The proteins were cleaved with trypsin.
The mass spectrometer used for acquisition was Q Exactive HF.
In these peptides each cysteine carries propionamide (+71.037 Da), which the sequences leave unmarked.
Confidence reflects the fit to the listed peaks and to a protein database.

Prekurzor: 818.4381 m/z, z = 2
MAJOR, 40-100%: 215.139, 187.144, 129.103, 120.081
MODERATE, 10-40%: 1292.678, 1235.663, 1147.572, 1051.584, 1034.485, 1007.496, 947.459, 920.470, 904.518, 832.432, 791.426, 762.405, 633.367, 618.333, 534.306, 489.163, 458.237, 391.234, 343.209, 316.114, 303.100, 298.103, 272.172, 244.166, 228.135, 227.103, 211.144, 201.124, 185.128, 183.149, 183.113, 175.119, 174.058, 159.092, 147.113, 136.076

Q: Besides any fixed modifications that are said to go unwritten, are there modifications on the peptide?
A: Nope.

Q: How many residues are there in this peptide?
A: Its length is 15 residues.

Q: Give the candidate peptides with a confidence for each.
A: TLEGPSFLSEALFPK, 99%

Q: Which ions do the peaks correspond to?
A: 187.144 (a2) | 215.139 (b2) | 120.081 (Imm-F) | 129.103 (y1-H2O) | 244.166 (y2) | 791.426 (y7) | 904.518 (y8) | 1292.678 (y12) | 391.234 (y3) | 147.113 (y1) | 1051.584 (y9) | 201.124 (int(LS)) | 1235.663 (y11) | 185.128 (int(AL)) | 618.333 (y11^2+) | 183.113 (int(LS-H2O))

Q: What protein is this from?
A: N-acetylated alpha-linked acidic dipeptidase like 2 (NAALADL2, A0AAA9TPQ2), residues 623 to 637.

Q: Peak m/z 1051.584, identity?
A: Peak m/z 1051.584 -> y9: the last 9 residues (FLSEALFPK), charge 1+.

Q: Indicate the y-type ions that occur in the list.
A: y1, y2, y3, y7, y8, y9, y11 and y12.